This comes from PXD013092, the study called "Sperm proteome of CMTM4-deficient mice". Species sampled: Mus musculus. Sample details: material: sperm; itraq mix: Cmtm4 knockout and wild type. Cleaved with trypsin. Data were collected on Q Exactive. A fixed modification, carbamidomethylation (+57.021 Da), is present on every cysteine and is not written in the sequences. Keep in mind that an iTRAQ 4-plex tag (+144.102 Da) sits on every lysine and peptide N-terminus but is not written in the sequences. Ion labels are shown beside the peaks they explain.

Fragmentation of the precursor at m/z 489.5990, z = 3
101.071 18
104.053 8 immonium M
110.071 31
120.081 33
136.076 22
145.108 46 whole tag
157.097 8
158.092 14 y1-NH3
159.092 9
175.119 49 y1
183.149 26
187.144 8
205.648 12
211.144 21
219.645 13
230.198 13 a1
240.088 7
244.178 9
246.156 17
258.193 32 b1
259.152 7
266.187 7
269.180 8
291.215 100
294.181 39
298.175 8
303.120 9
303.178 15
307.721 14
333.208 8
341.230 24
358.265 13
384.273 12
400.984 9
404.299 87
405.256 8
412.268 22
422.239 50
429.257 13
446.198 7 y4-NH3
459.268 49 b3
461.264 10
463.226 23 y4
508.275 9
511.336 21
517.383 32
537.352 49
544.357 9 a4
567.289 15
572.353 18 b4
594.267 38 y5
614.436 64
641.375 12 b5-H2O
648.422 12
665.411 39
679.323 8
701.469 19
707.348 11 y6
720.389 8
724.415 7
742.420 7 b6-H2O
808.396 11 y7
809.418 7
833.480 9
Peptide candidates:
1) LSNISTIMNSSR, 90%
PTMs: only the fixed ones
Matched intensity: 26%
Protein's organism: Mus musculus